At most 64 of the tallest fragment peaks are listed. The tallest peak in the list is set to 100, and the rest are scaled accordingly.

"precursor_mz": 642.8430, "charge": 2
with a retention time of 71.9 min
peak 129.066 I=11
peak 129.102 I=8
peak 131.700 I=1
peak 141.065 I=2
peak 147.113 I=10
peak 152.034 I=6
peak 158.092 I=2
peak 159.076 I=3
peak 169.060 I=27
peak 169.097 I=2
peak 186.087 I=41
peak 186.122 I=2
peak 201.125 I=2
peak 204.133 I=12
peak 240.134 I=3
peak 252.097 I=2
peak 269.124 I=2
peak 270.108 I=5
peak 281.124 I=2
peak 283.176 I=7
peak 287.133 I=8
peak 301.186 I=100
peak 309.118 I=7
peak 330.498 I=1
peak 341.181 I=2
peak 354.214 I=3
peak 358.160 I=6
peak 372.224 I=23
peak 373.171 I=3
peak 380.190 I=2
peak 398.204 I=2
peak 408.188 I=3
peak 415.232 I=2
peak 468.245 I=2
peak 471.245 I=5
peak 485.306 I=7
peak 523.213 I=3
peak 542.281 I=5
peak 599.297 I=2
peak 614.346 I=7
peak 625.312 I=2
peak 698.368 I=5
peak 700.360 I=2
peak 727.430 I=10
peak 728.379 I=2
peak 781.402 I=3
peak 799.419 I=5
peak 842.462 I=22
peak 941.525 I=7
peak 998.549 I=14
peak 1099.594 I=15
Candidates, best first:
  GQTGVDLELAPGK, 99%
Formula: C55H93N15O20
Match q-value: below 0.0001
Source protein: Uncharacterized protein (CHLRE_01g016900v5, A8HPM8)
Organism: Chlamydomonas reinhardtii
Precursor neutral mass: 1283.671 Da
Identified fragments: 147.113 [y1] | 204.133 [y2] | 301.186 [y3] | 372.224 [y4] | 485.306 [y5] | 614.346 [y6] | 727.430 [y7] | 842.462 [y8] | 941.525 [y9] | 998.549 [y10] | 1099.594 [y11] | 186.087 [b2] | 287.133 [b3] | 129.102 [y1-H2O] | 186.122 [y2-H2O] | 283.176 [y3-H2O] | 354.214 [y4-H2O] | 169.060 [b2-NH3] | 269.124 [b3-H2O] | 270.108 [b3-NH3] | 158.092 [a2] | 141.065 [internal TG-H2O] | 159.076 [internal TG] | 169.097 [internal AP] | 358.160 [internal DLE] | 373.171 [internal TGVD] | 471.245 [internal DLEL]

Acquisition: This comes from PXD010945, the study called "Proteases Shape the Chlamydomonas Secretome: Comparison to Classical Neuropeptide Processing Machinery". The sample analysed here came from Chlamydomonas reinhardtii. Conditions of this sample: material: soluble secretome of mating gametes; extract: SDS-PAGE gel slice, tryptic digest. Peptides were generated by digestion with trypsin. The mass spectrometer was Orbitrap Fusion.